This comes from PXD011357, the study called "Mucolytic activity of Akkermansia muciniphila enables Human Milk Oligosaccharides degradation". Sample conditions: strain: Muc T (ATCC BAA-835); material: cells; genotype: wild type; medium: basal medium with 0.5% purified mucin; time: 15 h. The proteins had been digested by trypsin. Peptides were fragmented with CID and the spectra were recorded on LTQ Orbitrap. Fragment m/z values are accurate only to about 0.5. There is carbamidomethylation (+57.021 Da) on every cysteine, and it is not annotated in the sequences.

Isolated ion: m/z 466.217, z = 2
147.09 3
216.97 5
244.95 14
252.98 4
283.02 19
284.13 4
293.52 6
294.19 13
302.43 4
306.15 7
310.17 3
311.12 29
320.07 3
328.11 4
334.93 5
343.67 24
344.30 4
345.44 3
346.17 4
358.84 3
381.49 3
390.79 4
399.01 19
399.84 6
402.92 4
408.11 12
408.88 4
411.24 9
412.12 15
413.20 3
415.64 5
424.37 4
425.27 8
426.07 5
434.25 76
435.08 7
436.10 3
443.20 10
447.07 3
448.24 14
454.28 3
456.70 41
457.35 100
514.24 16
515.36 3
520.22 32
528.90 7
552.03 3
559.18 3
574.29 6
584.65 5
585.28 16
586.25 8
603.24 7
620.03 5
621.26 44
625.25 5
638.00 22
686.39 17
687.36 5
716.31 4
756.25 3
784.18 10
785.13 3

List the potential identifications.
M[Oxidation]YTPEFK
Assignment confidence: high, 98%
Also possible: n/a

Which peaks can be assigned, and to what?
457.35 -> precursor-H2O++, 621.26 -> y5, 520.22 -> y4, 311.12 -> b2, 638.00 -> b5, 283.02 -> a2, 412.12 -> b3, 294.19 -> y2, 784.18 -> y6, 603.24 -> y5-H2O, 413.20 -> b3 13C, 147.09 -> y1

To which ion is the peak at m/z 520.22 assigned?
m/z 520.22: y4, the last 4 residues (PEFK), charge 1+.